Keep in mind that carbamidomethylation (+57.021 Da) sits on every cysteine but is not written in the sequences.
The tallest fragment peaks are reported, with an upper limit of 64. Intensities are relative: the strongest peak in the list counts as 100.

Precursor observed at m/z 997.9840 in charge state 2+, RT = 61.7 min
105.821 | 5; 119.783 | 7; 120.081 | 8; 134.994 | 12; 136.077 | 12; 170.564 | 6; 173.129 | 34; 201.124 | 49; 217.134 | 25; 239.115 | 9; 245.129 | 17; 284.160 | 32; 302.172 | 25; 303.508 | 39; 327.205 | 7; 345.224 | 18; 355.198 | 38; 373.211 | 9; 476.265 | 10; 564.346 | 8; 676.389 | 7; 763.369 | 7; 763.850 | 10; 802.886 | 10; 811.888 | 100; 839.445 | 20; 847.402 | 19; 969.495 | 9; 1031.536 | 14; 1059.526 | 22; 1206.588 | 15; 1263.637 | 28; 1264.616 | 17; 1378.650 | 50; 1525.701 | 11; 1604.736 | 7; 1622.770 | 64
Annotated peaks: 345.224 y3; 476.265 y4; 676.389 y6; 839.445 y7; 1059.526 y9; 1206.588 y10; 1263.637 y11; 1378.650 y12; 1525.701 y13; 763.369 y13(2+); 1622.770 y14; 811.888 y14(2+); 847.402 y15(2+); 201.124 b2; 302.172 b3; 373.211 b4; 1604.736 y14-H2O; 802.886 y14-H2O(2+); 284.160 b3-H2O; 355.198 b4-H2O; 173.129 a2; 217.134 internal PF-CO; 245.129 internal PF; 120.081 immonium F; 136.077 immonium Y
Peptide call: TVTAPFDGFGYYTVMGLR (confidence 0.90)
PTMs: none
Calculated monoisotopic mass: 1993.9608 Da
Mass error: -3.7 ppm
Share of listed intensity explained: 82%
Bonds covered: 12 of 17
Protein match: S-layer homology domain-containing protein (KB449_35480, A0ABT6TTT8)
Residues the ladder does not order: T1-V2, G10-Y11, T13-V14, G16-R18

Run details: Sample origin: Cohnella sp. Conditions of this sample: strain: 56 VKM B-36720; genome: JAZDQE000000000; material: culture supernatant (secretome); extract: in-gel tryptic digest. Protease for the digest: trypsin. Mass spectrometer: Q Exactive HF. Fragmentation method: HCD.